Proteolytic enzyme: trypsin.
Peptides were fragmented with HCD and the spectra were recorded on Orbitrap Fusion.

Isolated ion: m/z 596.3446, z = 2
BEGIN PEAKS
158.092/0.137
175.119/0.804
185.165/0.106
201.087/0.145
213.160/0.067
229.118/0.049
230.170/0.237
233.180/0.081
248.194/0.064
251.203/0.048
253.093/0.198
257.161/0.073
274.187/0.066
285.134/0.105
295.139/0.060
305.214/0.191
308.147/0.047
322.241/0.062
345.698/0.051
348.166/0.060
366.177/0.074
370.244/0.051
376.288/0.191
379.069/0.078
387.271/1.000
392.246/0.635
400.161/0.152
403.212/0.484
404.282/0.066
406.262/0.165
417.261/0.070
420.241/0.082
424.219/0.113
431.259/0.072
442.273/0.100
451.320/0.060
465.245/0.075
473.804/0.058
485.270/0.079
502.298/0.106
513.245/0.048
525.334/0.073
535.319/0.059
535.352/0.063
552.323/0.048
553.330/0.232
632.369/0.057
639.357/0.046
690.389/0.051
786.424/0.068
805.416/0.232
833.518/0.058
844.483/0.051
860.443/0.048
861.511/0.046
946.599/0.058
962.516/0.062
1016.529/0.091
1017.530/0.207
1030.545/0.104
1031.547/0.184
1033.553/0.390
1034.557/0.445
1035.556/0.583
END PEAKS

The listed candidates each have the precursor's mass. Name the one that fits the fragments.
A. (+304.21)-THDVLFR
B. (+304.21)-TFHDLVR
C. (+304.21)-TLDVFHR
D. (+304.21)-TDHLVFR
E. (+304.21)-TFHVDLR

Candidate B. b and y ion matches: 3 for A, 11 for B, 3 for C, 3 for D and 7 for E.

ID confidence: 99%
Explained peaks: y1-17 at 158.092 | y1 at 175.119 | y2-17 at 257.161 | y2 at 274.187 | intact tag at 305.214 | HDL internal at 366.177 | y3-17 at 370.244 | y3 at 387.271 | FHD internal at 400.161 | b4^2+ at 403.212 | b1 at 406.262 | HDLV internal at 465.245 | y4-17 at 485.270 | y4 at 502.298 | FHDL internal at 513.245 | a2 at 525.334 | b2-18 at 535.319 | b2 at 553.330 | y5 at 639.357 | b3 at 690.389 | y6 at 786.424 | b4 at 805.416